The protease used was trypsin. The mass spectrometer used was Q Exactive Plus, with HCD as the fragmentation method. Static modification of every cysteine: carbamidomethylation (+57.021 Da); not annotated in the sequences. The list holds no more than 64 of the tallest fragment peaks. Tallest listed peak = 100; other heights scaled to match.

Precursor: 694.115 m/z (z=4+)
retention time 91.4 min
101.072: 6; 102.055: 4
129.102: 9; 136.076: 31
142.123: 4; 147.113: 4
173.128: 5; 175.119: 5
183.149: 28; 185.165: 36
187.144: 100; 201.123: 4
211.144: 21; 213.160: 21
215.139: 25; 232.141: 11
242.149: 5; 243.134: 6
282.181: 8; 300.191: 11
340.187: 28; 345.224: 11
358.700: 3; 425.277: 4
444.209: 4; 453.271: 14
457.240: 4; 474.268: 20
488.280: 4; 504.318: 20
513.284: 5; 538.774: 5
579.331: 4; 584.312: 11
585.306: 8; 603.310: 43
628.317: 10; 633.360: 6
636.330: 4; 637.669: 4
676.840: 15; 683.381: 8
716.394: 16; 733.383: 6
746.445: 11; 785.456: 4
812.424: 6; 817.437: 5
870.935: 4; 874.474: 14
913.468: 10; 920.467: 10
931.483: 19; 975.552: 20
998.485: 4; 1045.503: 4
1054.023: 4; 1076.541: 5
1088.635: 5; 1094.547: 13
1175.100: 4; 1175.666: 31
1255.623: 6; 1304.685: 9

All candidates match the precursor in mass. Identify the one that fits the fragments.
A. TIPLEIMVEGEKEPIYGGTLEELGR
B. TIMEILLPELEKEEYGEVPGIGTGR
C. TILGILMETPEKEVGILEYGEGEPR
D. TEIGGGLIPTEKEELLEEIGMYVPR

A
b and y ions that find a matching peak: 14 for A, 3 for B, 2 for C and 1 for D.

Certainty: 0.99
Fragment assignments:
mz,ion
175.12,y1
232.14,y2
345.22,y3
474.27,y4
603.31,y5
716.39,y6
358.70,y6^2+
817.44,y7
931.48,y9
1094.55,y10
1304.69,y12
1054.02,y19^2+
215.14,b2
425.28,b4
457.24,y4-NH3
913.47,y9-H2O
1076.54,y10-H2O
538.77,y10-H2O^2+
1045.50,y19-NH3^2+
187.14,a2
183.15,int. IP-CO
211.14,int. IP
243.13,int. LE
340.19,int. PLE
444.21,int. EGEK
453.27,int. IPLE
584.31,int. PLEIM
683.38,int. PLEIMV
102.06,imm(E)
136.08,imm(Y)